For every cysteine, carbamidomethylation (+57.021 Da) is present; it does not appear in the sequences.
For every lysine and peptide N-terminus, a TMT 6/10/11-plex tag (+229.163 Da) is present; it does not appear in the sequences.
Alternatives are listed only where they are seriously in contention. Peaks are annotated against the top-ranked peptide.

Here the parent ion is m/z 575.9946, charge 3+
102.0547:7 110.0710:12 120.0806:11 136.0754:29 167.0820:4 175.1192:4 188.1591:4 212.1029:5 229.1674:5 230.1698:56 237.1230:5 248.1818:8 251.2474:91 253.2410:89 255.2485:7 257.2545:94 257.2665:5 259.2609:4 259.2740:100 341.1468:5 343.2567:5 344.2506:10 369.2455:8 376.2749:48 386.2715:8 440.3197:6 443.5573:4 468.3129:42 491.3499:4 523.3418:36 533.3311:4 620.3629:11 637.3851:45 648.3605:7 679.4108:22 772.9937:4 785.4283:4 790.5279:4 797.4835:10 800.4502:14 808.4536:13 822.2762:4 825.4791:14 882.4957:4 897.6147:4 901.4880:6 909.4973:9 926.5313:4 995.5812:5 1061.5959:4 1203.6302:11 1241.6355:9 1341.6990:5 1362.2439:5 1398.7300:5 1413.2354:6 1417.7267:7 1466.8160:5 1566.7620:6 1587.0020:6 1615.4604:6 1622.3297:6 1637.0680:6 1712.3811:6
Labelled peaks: 376.2749 (y1); 523.3418 (y2); 637.3851 (y3); 800.4502 (y4); 901.4880 (y5); 1241.6355 (y8); 386.2715 (b1); 825.4791 (b5); 926.5313 (b6); 1203.6302 (b8); 620.3629 (y3-NH3); 468.3129 (b2-NH3); 679.4108 (b4-NH3); 808.4536 (b5-NH3); 909.4973 (b6-NH3); 797.4835 (a5); 341.1468 (int. PNE); 102.0547 (imm. E); 120.0806 (imm. F); 136.0754 (imm. Y); 230.1698 (whole tag)
Assignment: RVPNETYNFK
P(correct): 0.99
PTMs: only the fixed ones
Chemical formula: C73[13C]8H126N18[15N]2O21
Monoisotopic mass: 1724.9615 Da
Mass error: +0.2 ppm
Explained intensity: 41%
Backbone bonds with an ion: 7 of 9
Source protein: Domain of unknown function with conserved HDNR motif domain-containing protein (MGAL_10B056787, A0A8B6DWI9)
Residues: 81-90
Order not shown by the fragments: P3-E5

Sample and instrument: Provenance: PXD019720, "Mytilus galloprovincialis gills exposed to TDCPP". Sample species: Mytilus galloprovincialis. Sample details: run type: fraction series; material: gills; mixed conditions: control, solvent control (acetone) and TDCPP 10 µg/L at 7 and 28 days; extract: high pH reversed-phase peptide fraction; fraction: fraction 6. Protease: trypsin. The instrument in this experiment was LTQ Orbitrap Elite.